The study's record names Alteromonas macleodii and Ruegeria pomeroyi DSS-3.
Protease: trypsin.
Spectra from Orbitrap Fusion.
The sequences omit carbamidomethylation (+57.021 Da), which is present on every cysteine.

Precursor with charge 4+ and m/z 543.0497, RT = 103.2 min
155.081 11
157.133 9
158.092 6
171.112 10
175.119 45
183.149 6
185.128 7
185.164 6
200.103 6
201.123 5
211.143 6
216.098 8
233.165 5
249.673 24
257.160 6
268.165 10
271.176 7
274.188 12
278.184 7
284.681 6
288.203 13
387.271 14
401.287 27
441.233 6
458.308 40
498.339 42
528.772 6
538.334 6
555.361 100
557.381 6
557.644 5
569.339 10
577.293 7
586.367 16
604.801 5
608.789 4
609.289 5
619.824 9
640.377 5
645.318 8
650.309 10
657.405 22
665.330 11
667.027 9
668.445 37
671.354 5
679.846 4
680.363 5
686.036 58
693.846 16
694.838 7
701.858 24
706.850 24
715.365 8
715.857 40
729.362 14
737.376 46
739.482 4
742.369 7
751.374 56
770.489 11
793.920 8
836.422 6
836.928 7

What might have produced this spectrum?
IGLTDRDREICTAIGPLLR, 99%

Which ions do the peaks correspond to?
- internal-GP, 155.081
- internal-AI-CO, 157.133
- y1-NH3, 158.092
- b2, 171.112
- y1, 175.119
- internal-PL-CO, 183.149
- internal-AI, 185.128
- internal-PL, 211.143
- y4 2+, 249.673
- internal-IGP, 268.165
- y2-NH3, 271.176
- y5 2+, 278.184
- y2, 288.203
- y3, 401.287
- y4, 498.339
- b9 2+, 528.772
- y5-NH3, 538.334
- y5, 555.361
- b11 2+, 665.330
- y17 3+, 667.027
- y6, 668.445
- y18 3+, 686.036
- b12-H2O 2+, 706.850
- b12 2+, 715.857
- y7, 739.482
- b13-H2O 2+, 742.369
- b13 2+, 751.374
- b15 2+, 836.422
- b15 2+ iso1, 836.928

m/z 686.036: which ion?
Assignment for m/z 686.036: y18 3+, i.e. the last 18 residues (GLTDRDREICTAIGPLLR), charge 3+.

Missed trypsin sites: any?
Cleavage was missed after R6 and R8, for a total of 2.